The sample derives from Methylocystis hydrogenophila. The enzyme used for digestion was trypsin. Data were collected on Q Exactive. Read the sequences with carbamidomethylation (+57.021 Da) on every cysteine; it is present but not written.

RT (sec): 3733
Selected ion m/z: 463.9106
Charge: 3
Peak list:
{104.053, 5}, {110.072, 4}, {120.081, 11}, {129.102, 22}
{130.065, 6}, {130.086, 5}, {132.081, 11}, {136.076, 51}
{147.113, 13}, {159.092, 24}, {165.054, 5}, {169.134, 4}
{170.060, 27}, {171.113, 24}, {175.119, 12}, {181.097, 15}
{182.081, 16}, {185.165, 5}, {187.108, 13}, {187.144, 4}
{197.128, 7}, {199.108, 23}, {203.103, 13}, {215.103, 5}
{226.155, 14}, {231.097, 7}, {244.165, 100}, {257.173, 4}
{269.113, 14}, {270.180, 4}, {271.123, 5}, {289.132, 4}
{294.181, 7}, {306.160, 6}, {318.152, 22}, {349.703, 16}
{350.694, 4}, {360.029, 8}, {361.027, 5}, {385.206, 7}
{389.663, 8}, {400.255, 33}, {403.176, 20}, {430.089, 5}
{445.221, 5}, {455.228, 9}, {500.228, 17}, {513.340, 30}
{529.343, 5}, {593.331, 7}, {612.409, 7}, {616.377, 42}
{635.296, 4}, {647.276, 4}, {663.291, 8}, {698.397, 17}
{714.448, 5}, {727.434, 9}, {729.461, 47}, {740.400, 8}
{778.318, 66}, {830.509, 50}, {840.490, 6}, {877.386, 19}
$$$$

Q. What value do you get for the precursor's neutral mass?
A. That works out to 1388.710 Da: (m/z − 1.00728) × 3.

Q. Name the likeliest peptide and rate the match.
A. MRDPYDVLGVPK - confident

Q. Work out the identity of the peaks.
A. 104.053 [M immonium], 129.102 [y1-H2O], 130.086 [y1-NH3], 136.076 [Y immonium], 147.113 [y1], 169.134 [internal VP-CO], 171.113 [internal LG], 187.108 [internal DV-CO], 197.128 [internal VP], 215.103 [internal DV], 226.155 [y2-H2O], 244.165 [y2], 257.173 [y5++], 270.180 [internal VLG], 271.123 [b2-NH3], 385.206 [internal DVLG], 389.663 [b6++], 400.255 [y4], 403.176 [b3], 500.228 [b4], 513.340 [y5], 612.409 [y6], 635.296 [a5], 663.291 [b5], 727.434 [y7], 778.318 [b6], 877.386 [b7]
Probably mixed in: PTISQLIR [z=2] - 175.119 [y1], 199.108 [b2], 529.343 [y4], 616.377 [y5], 729.461 [y6], 830.509 [y7]